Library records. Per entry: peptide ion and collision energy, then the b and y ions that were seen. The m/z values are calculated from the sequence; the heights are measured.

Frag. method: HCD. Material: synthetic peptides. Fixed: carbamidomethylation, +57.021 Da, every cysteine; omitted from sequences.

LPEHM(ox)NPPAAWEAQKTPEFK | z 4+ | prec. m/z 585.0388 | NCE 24
[147.113, 3][y1] [211.144, 3][b2] [294.181, 27][y2] [369.666, 27][b6(2+)] [418.192, 16][b7(2+)] [466.718, 3][b8(2+)] [474.761, 8][y8(2+)] [477.246, 5][b4]
[501.593, 5][y13(3+)] [502.237, 5][b9(2+)] [520.277, 8][y4] [533.944, 81][y14(3+)] [537.755, 3][b10(2+)] [620.970, 3][y16(3+)] [621.324, 8][y5] [624.281, 3][b5]
[630.795, 5][b11(2+)] [632.322, 8][y10(2+)] [666.656, 8][y17(3+)] [667.841, 16][y11(2+)] [695.316, 3][b12(2+)] [703.359, 27][y12(2+)] [709.670, 11][y18(3+)] [738.324, 49][b6]
[742.021, 100][y19(3+)] [749.419, 5][y6] [751.886, 97][y13(2+)] [800.412, 35][y14(2+)] [857.433, 5][y15(2+)] [948.515, 5][y8]

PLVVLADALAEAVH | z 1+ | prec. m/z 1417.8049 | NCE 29
[156.077, 11][y1] [211.144, 6][b2] [310.213, 23][b3] [326.182, 7][y3] [409.281, 29][b4] [455.225, 12][y4] [522.365, 26][b5] [526.262, 22][y5]
[593.402, 34][b6] [639.346, 16][y6] [708.429, 54][b7] [710.383, 49][y7] [779.466, 100][b8] [825.410, 20][y8] [892.550, 86][b9] [896.447, 20][y9]
[963.587, 65][b10] [1009.531, 12][y10] [1092.630, 80][b11] [1108.600, 6][y11] [1163.667, 88][b12] [1262.735, 39][b13]

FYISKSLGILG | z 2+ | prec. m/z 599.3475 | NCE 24
[189.123, 81][y2] [302.207, 2][y3] [311.139, 100][b2] [359.229, 4][y4] [424.223, 15][b3] [444.282, 4][y9(2+)] [448.747, 2][b8(2+)] [472.313, 2][y5]
[505.289, 21][b9(2+)] [511.255, 4][b4] [525.813, 3][y10(2+)] [559.345, 2][y6] [561.832, 17][b10(2+)] [639.350, 3][b5] [687.440, 8][y7] [726.382, 2][b6]
[774.472, 47][y8] [839.466, 5][b7] [887.556, 86][y9] [896.488, 18][b8] [1009.572, 87][b9] [1050.619, 7][y10]

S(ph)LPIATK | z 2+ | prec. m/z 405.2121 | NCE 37
[147.113, 44][y1] [248.160, 53][y2] [265.171, 61][y5(2+)] [319.198, 100][y3] [432.282, 49][y4] [529.334, 82][y5]

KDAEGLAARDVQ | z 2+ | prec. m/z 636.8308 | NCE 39
[147.076, 18][y1] [244.129, 32][b2] [315.166, 15][b3] [444.209, 5][b4] [456.749, 1][b9(2+)] [501.230, 2][b5] [514.262, 20][b10(2+)] [517.273, 10][y4]
[563.796, 4][b11(2+)] [588.310, 19][y5] [614.314, 8][b6] [659.347, 49][y6] [685.352, 4][b7] [756.389, 2][b8] [772.431, 19][y7] [829.453, 100][y8]
[958.495, 37][y9] [1027.517, 4][b10] [1029.532, 69][y10] [1144.559, 69][y11]

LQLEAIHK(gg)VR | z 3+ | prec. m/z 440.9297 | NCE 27
[175.119, 4][y1] [242.150, 22][b2] [274.187, 6][y2] [327.196, 14][y4(2+)] [355.234, 1][b3] [383.738, 6][y5(2+)] [419.256, 18][y6(2+)] [483.778, 20][y7(2+)]
[484.277, 10][b4] [516.325, 17][y3] [540.320, 100][y8(2+)] [604.349, 20][y9(2+)] [653.384, 36][y4] [766.468, 8][y5] [837.505, 12][y6] [966.548, 6][y7]